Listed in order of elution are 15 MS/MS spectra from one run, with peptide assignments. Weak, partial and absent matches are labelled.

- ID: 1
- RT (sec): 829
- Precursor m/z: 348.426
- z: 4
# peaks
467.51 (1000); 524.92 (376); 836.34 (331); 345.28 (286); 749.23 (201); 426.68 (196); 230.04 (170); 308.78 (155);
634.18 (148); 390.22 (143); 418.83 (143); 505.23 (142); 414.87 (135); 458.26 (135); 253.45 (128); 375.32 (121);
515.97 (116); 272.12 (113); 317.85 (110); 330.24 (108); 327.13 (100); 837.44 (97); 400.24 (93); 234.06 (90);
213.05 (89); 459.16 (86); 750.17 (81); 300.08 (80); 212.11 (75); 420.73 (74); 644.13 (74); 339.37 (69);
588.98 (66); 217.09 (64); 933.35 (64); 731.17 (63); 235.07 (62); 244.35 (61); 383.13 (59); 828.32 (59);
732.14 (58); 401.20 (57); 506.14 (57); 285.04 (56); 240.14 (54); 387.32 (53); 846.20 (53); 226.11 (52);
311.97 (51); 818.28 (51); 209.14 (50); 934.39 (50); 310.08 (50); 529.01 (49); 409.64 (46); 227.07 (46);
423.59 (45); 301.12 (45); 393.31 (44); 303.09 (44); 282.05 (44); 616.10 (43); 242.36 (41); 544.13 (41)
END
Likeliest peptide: unidentified

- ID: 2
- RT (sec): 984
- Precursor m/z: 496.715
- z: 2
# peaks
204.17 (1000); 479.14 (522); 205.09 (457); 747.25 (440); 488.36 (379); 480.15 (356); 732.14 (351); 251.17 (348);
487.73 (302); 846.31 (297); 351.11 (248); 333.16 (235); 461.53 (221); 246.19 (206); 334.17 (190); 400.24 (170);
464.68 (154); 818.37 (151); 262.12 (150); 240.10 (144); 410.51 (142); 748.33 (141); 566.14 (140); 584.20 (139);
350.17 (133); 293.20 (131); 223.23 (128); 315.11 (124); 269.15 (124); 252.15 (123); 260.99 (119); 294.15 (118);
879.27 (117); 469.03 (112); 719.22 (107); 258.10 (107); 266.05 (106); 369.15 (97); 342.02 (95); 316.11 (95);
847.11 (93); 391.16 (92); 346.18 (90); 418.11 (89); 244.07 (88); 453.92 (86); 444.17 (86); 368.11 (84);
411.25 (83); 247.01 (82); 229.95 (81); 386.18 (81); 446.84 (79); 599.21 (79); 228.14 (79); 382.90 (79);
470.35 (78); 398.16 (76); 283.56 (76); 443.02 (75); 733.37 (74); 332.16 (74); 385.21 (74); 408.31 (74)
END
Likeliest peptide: LM[Oxidation]DEPEDK
P(correct): 85%
Competing matches: another sequence or form [15%]
Molecular formula: C40H65N9O18S
Bond coverage: 5 of 7
Interpreted peaks: 732.14 = y6, 487.73 = p-H2O^2+, 846.31 = b7, 262.12 = y2, 584.20 = b5-H2O, 260.99 = b2, 879.27 = y7, 391.16 = y3, 599.21 = y5-H2O, 470.35 = y4-H2O

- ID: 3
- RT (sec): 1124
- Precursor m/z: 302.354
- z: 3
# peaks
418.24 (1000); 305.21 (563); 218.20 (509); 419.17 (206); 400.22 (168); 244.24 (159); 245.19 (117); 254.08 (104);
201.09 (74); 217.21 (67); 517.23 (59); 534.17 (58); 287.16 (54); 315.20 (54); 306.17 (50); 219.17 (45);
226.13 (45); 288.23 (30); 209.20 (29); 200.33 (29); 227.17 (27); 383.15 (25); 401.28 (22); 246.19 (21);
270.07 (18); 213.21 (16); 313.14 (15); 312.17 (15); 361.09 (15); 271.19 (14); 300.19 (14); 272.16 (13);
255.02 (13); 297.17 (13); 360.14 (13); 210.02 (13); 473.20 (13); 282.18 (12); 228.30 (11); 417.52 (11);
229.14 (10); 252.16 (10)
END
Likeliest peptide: no peptide assigned

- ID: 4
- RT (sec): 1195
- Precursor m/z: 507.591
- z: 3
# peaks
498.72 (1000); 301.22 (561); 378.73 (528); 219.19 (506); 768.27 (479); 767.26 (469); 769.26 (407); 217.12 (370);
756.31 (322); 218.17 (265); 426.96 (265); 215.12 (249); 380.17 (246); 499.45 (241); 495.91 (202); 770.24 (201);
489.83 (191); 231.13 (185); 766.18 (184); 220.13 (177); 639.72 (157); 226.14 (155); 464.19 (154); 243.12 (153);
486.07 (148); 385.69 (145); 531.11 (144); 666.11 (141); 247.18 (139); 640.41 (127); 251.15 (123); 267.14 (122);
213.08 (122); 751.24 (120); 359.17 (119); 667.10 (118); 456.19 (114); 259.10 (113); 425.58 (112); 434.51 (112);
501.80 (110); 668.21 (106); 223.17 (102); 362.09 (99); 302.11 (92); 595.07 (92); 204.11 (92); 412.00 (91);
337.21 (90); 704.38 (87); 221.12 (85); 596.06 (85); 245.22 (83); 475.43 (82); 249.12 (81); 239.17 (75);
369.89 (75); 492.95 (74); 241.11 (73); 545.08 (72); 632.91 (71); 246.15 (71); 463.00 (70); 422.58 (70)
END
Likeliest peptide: no peptide assigned

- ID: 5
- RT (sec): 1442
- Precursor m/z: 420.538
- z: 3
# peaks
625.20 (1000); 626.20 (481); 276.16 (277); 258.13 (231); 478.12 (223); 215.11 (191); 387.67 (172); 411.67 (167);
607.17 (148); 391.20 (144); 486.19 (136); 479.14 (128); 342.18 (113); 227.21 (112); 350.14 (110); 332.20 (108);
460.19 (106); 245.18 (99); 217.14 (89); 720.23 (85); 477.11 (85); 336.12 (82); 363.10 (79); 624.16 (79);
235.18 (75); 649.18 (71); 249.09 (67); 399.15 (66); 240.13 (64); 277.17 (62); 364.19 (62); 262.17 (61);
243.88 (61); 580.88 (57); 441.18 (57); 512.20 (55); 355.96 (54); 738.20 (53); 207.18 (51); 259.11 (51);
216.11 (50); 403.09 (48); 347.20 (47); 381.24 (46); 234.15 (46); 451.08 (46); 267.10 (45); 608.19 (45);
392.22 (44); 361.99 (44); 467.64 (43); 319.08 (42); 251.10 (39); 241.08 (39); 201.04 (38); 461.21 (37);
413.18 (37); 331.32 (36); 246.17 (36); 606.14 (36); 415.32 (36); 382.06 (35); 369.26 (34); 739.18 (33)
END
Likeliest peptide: no peptide assigned

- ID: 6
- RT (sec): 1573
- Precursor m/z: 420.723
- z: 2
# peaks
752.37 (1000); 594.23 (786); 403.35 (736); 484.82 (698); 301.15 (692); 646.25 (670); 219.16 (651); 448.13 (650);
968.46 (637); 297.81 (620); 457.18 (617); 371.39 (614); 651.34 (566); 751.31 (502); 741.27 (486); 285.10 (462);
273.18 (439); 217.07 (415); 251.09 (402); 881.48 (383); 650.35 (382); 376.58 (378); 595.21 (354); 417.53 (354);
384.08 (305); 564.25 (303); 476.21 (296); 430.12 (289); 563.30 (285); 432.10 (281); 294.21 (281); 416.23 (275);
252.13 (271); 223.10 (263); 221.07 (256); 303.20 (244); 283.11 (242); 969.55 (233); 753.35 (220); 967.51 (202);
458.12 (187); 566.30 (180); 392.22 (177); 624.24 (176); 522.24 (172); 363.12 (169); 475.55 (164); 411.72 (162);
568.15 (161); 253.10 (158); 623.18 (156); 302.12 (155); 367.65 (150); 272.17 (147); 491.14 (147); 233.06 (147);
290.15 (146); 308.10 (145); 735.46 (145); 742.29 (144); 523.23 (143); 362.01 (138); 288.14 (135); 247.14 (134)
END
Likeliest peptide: no reliable match

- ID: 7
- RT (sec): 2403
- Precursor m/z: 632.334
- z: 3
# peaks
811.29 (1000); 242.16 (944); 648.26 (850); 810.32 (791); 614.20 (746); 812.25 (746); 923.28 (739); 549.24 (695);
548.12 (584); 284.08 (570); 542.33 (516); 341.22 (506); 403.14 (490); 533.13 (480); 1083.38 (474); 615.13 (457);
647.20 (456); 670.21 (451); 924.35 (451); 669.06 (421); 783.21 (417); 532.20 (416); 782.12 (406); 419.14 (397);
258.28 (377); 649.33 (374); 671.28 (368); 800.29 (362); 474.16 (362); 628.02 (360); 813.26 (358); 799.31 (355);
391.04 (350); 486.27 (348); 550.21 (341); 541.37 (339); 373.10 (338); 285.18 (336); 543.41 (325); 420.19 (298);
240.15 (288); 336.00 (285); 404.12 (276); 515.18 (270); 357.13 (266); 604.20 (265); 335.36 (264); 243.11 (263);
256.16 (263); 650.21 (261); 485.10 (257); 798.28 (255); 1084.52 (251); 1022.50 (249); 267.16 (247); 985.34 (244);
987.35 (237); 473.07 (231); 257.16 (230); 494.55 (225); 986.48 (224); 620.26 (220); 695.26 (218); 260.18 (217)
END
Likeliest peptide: unassigned

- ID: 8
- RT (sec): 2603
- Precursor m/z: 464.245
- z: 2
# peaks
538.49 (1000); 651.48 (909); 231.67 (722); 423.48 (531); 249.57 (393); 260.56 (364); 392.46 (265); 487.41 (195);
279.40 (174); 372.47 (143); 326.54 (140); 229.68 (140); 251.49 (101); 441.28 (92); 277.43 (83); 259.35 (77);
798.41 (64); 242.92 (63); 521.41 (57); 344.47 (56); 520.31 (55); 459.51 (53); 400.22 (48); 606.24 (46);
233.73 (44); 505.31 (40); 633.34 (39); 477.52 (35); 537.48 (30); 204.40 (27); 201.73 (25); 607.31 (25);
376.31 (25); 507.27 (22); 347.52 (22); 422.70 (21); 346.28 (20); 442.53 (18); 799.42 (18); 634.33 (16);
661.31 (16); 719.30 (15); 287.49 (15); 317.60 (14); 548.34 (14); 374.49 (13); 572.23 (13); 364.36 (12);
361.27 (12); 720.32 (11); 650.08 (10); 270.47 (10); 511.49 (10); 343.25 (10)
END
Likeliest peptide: EFLDYLK
P(correct): 85%
Competing matches: another sequence or form [15%]
Molecular formula: C45H66N8O13
Bond coverage: 4 of 6
Interpreted peaks: 538.49 = y4, 651.48 = y5, 423.48 = y3, 249.57 = a2, 260.56 = y2, 487.41 = b4-H2O, 372.47 = b3-H2O, 326.54 = y5^2+, 277.43 = b2, 259.35 = b2-H2O, 521.41 = y4-NH3, 505.31 = b4

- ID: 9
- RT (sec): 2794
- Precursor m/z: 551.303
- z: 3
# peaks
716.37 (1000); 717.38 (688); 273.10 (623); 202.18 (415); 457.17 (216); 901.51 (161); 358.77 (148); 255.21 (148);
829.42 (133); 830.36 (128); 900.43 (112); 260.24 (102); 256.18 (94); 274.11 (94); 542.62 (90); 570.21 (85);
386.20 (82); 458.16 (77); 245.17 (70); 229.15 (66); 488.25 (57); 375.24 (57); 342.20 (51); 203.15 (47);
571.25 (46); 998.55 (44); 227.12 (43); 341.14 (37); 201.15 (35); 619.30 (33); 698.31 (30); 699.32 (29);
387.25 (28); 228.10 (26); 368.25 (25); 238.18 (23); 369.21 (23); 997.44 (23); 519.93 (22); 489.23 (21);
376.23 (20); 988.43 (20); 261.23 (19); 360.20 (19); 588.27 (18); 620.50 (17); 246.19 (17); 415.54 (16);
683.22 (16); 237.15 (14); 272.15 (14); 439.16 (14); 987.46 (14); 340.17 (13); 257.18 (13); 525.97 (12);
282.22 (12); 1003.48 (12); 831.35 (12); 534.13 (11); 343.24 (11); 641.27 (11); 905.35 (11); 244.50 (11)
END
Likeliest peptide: no reliable match

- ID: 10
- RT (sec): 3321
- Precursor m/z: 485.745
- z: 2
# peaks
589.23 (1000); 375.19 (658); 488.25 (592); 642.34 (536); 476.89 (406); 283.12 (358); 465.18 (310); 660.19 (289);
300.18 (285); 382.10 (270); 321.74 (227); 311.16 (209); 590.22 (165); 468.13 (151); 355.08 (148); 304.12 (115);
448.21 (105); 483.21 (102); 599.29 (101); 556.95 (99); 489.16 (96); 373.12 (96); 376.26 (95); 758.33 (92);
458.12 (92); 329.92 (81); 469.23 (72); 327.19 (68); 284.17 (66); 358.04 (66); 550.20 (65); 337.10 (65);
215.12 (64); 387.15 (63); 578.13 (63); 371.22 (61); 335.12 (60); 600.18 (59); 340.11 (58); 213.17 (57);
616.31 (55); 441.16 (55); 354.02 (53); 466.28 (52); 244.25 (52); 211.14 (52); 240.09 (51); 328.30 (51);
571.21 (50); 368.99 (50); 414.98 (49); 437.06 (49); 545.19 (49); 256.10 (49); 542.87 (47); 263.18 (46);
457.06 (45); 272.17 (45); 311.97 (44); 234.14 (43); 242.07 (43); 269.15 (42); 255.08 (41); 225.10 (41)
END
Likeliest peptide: unknown

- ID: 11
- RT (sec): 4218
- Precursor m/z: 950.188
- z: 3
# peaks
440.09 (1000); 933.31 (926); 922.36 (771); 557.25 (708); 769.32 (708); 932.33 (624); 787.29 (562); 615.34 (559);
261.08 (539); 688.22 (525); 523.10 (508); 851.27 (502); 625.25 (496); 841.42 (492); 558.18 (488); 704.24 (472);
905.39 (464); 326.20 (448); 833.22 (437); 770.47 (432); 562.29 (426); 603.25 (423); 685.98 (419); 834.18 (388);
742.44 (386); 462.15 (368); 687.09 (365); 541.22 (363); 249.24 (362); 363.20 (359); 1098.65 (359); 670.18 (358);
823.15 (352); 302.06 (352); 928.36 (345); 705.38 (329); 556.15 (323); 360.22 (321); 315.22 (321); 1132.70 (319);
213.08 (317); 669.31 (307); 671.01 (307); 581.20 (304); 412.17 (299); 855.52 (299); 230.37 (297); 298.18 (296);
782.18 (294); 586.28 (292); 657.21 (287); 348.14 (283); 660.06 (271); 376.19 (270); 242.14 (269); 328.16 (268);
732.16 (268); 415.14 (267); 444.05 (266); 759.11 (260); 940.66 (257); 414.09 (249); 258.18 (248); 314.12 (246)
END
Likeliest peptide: VVVLELSFLDAVHNLGITPVGIADDNK
P(correct): 80%
Competing matches: another sequence or form [20%]
Interpreted peaks: 769.32 = b14^2+, 261.08 = y2, 851.27 = y24^3+, 562.29 = y5, 1098.65 = y21^2+, 928.36 = y9, 298.18 = b3, 782.18 = y15^2+, 657.21 = y13^2+ or y6-H2O, 376.19 = y3, 732.16 = y7

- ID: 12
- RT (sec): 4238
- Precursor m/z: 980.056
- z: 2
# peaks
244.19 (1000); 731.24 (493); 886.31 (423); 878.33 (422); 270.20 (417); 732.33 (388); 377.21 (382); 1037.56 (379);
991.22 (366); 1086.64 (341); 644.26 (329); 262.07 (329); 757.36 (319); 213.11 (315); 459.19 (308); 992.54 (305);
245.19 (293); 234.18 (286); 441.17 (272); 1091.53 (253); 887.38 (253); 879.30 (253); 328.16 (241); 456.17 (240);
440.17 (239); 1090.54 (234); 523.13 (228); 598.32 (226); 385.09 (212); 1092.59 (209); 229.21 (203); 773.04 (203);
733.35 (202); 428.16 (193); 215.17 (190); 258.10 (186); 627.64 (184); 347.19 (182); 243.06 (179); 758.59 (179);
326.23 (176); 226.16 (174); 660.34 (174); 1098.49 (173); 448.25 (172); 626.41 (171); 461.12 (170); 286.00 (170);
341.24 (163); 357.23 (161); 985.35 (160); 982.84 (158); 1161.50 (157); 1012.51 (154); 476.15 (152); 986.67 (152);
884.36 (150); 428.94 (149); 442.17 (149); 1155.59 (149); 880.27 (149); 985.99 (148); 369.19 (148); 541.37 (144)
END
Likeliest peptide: no reliable match

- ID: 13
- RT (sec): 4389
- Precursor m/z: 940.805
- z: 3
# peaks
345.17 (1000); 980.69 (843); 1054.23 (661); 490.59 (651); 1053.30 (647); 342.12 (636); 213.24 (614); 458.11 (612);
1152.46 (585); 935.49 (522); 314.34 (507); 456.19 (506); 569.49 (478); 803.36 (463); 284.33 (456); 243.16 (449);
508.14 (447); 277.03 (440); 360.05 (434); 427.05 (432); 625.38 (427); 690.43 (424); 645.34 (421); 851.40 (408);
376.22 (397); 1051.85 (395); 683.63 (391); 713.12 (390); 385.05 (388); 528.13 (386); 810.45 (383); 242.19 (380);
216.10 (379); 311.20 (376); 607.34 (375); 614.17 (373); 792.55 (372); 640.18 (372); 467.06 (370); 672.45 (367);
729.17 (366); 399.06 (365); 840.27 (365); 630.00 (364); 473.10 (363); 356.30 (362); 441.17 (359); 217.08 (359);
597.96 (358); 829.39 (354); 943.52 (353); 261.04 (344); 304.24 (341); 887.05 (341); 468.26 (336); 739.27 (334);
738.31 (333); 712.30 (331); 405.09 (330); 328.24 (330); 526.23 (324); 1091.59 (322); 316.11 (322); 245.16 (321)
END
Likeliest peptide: not identified

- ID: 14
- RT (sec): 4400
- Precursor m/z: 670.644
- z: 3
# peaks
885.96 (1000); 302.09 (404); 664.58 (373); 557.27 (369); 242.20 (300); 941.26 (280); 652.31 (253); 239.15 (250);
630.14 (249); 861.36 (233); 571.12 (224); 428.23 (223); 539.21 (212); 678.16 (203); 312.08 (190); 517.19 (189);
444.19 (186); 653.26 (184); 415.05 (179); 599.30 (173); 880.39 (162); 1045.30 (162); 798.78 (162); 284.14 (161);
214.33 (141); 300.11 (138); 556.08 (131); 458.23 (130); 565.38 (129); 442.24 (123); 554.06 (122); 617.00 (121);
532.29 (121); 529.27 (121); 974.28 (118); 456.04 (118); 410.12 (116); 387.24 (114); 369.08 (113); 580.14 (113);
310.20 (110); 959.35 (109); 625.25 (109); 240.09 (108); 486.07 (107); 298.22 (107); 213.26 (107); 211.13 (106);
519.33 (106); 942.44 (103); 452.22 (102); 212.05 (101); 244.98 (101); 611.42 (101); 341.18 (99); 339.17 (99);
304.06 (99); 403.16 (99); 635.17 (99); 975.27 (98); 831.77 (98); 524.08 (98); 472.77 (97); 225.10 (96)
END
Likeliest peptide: not identified

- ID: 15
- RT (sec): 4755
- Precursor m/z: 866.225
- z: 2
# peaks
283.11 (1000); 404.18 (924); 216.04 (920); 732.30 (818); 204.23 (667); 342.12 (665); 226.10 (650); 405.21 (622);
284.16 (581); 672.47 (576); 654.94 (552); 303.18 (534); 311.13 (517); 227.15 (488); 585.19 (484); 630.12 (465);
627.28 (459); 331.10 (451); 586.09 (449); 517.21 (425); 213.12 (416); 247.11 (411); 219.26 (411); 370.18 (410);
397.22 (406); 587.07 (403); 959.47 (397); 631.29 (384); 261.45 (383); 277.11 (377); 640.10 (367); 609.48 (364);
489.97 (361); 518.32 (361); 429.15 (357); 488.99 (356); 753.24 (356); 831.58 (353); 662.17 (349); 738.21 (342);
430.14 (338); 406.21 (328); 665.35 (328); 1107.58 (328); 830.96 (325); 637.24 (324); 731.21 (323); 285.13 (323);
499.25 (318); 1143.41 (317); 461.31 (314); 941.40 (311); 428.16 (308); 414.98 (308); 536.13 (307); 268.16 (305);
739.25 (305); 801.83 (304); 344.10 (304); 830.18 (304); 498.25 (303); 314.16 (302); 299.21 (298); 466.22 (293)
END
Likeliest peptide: unknown

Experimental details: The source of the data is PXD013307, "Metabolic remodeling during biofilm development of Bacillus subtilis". Sample from Bacillus subtilis subsp. subtilis NCIB 3610 = ATCC 6051 = DSM 10. Cell pellets lysed in 6 M guanidine HCl with heating, methanol precipitation, reduction/alkylation (TCEP/CAA) in urea, overnight trypsin digestion, Strata-X desalting; peptides analysed by nanoLC-MS/MS on Orbitrap instruments. Recorded for this sample: strain: NCIB 3610; material: pellicle biofilm cells; time: 32 h. Protein digestion was performed with trypsin. The spectra were recorded with HCD fragmentation. Expect fragment mass errors of up to 0.5 m/z.